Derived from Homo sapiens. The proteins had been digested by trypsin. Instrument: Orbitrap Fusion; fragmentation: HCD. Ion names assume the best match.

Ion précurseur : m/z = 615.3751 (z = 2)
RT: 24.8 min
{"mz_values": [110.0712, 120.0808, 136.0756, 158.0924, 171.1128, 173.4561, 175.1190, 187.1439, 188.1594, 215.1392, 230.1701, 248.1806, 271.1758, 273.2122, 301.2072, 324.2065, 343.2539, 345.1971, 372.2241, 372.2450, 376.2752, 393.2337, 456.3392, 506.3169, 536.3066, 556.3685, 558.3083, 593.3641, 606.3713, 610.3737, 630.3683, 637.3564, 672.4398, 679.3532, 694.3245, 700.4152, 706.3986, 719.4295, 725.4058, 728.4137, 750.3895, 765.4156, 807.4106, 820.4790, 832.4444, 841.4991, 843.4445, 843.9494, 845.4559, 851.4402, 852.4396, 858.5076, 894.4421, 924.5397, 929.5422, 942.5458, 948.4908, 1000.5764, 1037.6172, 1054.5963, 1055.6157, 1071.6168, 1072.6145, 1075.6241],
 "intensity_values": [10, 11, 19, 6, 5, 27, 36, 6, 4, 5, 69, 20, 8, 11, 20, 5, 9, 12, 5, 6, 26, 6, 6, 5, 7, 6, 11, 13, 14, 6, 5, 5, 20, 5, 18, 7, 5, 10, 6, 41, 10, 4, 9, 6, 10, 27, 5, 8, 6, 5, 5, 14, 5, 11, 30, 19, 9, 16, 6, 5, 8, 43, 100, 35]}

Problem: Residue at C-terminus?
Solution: Arginine [R].

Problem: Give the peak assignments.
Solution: y1 = 175.12; y6 = 672.44; y8 = 858.51; y9 = 929.54; b1 = 301.21; b2 = 372.25; b4 = 558.31; b6 = 728.41; b7 = 841.50; b8 = 942.55; y1-17 = 158.09; y2-17 = 271.18; y3-17 = 372.22; b8-18 = 924.54; b9-18 = 1037.62; a1 = 273.21; a6 = 700.42; precursor-18^2 = 606.37; intact tag = 230.17

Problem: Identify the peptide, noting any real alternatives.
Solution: (+229.16)-AAGEGLLTLR [99%]

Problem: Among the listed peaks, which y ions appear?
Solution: y1, y6, y8 and y9.

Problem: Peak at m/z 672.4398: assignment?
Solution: The ion y6 gives the peak at m/z 672.4398; it corresponds to the last 6 residues (GLLTLR), charge 1+.

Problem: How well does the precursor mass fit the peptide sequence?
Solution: The calculated m/z comes out at 615.3744, for an error of +1.2 ppm.

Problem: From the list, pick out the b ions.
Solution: b1, b2, b4, b6, b7 and b8.